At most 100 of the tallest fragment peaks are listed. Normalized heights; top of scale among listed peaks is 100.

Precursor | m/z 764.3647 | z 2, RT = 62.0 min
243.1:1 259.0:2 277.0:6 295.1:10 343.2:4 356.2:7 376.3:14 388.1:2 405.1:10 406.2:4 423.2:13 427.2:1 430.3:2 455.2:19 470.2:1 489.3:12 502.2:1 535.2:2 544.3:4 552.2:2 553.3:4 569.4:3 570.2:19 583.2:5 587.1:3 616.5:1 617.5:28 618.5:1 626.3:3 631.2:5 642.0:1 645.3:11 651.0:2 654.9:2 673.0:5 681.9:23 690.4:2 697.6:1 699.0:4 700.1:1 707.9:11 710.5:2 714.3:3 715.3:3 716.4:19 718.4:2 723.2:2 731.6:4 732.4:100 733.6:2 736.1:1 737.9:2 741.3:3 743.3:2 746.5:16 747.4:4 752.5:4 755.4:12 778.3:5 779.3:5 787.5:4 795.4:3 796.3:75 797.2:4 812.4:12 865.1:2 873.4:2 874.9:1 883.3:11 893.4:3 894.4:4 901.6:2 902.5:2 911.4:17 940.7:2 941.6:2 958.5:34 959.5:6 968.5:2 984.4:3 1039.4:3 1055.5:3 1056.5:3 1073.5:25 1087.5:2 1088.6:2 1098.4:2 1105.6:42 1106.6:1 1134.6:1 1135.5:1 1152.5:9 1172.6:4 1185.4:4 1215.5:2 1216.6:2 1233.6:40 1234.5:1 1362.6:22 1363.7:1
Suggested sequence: (+229.16)-LSNTSPEFQEM(+15.99) 99%
Elemental formula: C62[13C]4H103N14[15N]O24S | Precursor mass error: +1.5 ppm | Intensity explained: 62% | Species: Homo sapiens | Precursor neutral mass: 1526.715 Da | Stretches of unproven order: P6-E7
Identified fragments: 295.1: y2 | 423.2: y3 | 570.2: y4 | 796.3: y6 | 883.3: y7 | 984.4: y8 | 1185.4: y10 | 343.2: b1 | 430.3: b2 | 544.3: b3 | 645.3: b4 | 732.4: b5 | 958.5: b7 | 1105.6: b8 | 1233.6: b9 | 1362.6: b10 | 277.0: y2-H2O | 405.1: y3-H2O | 553.3: y4-NH3 | 778.3: y6-H2O | 779.3: y6-NH3 | 714.3: b5-H2O | 812.4: b6-NH3 | 617.5: a4 | 755.4: p-H2O++ | 733.6: b5 isotope | 797.2: y6 isotope | 959.5: b7 isotope | 1106.6: b8 isotope | 1234.5: b9 isotope | 1363.7: b10 isotope

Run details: This one is from Homo sapiens. Experimental condition: run type: fraction series; strain: Jurkat; material: cells; health: T-cell acute lymphoblastic leukemia cell line; time: 4 hours; tmt channels: vehicle (DMSO) x3, ALV1 1 µM, ALV2 1 µM; fraction: 1. Digest: trypsin. Instrument used: Orbitrap Fusion Lumos. Fragmentation used: CID. Fragment masses are of low resolution, good to about 0.5 m/z.